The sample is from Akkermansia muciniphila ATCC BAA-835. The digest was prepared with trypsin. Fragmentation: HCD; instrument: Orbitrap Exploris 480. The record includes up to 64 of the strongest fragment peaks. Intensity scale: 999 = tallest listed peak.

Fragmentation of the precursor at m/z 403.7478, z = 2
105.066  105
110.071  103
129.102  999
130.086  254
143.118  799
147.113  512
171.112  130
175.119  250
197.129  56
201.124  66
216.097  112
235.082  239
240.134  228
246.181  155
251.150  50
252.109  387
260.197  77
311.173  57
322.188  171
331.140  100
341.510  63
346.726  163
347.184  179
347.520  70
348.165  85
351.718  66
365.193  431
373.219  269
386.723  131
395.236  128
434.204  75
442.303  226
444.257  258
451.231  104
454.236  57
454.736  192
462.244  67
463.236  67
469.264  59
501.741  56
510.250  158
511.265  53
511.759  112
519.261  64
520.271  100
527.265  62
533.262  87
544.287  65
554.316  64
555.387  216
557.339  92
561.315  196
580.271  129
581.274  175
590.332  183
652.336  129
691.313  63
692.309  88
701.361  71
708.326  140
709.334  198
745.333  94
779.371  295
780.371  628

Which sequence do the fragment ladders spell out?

At charge 2+, a precursor m/z of 403.7478 gives a neutral mass of 805.481 Da.

y series, read from the C-terminus, beginning at water plus a proton (19.018):
y1 147.113: +128.095 = K
y2 246.181: +99.068 = V
y4 442.303: +196.122 = a gap (could be P + V, in either order)
y5 555.387: +113.084 = L/I
Beyond the last y ion, up to the whole peptide (MH+): 251.10 = a gap (could be H + N, in either order)

b-ion ladder, read starting at the N-terminus, from a single proton (1.007):
b2 252.109: +251.102 = a gap (could be H + N, in either order)
b3 365.193: +113.084 = L/I
b4 462.244: +97.051 = P
b5 561.315: +99.071 = V
Remaining mass between the last b ion and MH+ - H2O: 227.16 = a gap (could be K + V, in either order)

So far the sequence reads {251.102}LPVVK, with masses in place of the unread parts. Leu and Ile weigh the same, so both are written L.

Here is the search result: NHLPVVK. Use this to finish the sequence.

251.102 Da is NH, whose residues add up to 251.102.
Peptide mass: 805.481 Da (calculated).

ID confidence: 99%
Fragment assignments: 129.102 y1-H2O, 147.113 y1, 365.193 b3, 252.109 b2, 130.086 y1-NH3, 235.082 b2-NH3, 442.303 y4, 555.387 y5, 561.315 b5, 347.184 b3-H2O, 346.726 y6++, 246.181 y2, 395.236 precursor-NH3++, 110.071 Imm-H, 348.165 b3-NH3, 462.244 b4, 544.287 b5-NH3
Looks chimeric with: AVEKAQEEFR (3+, m/z 402.87): 171.112 b2, 175.119 y1, 322.188 y2, 451.231 y3, 580.271 y4, 708.326 y5, 779.371 y6